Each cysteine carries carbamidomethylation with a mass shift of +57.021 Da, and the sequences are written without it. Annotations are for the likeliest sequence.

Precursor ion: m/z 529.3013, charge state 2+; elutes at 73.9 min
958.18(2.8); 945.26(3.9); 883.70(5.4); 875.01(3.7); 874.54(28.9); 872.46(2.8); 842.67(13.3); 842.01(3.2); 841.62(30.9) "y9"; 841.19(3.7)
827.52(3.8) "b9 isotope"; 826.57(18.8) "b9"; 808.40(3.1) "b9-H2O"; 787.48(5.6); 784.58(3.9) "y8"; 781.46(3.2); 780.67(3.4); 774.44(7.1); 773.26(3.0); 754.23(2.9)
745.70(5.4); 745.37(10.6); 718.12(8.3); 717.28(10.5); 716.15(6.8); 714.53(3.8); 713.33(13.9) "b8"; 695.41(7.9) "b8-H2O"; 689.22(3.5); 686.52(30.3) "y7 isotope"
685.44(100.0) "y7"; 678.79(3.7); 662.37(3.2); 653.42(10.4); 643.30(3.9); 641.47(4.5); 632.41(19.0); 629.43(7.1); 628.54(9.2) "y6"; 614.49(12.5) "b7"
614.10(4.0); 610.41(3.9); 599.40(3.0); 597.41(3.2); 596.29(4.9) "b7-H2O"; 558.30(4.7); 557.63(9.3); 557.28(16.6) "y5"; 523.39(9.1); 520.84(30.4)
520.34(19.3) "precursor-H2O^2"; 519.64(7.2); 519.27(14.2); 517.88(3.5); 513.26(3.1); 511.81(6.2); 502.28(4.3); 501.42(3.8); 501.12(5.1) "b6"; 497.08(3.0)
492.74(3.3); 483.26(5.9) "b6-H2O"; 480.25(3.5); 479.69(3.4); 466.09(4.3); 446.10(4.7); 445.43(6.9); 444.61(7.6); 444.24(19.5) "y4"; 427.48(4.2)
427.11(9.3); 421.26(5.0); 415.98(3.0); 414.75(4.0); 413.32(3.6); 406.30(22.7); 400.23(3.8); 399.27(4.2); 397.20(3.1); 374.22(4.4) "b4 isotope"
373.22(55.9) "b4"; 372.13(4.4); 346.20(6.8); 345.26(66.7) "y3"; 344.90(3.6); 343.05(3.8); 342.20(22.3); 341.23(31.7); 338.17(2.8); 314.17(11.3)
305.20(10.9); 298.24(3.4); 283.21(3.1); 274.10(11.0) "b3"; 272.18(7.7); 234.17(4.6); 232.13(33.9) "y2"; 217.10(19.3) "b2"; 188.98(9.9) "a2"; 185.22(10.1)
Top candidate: SEGVGALVLGR
Posterior probability: 0.99
Competing matches: -
Elemental formula: C45H80N14O15
Precursor mass error: -4.5 ppm
Bonds covered: 8 of 10
Protein: PKZILLA-1 giant polyketide synthase (PKZILLA-1, A0AB34IYJ6)
Taxon: Prymnesium parvum
Precursor neutral mass: 1056.588 Da

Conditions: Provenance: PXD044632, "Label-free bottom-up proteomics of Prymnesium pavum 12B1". This one is from Prymnesium parvum. Sample details: strain: 12B1; material: lyophilized cell pellet; extract: tryptic peptides (urea/SDS lysate). The peptides come from proteins digested with trypsin. Spectra were recorded on Orbitrap Fusion using CID fragmentation. Fragments were measured at unit resolution, so match them within 0.5 m/z.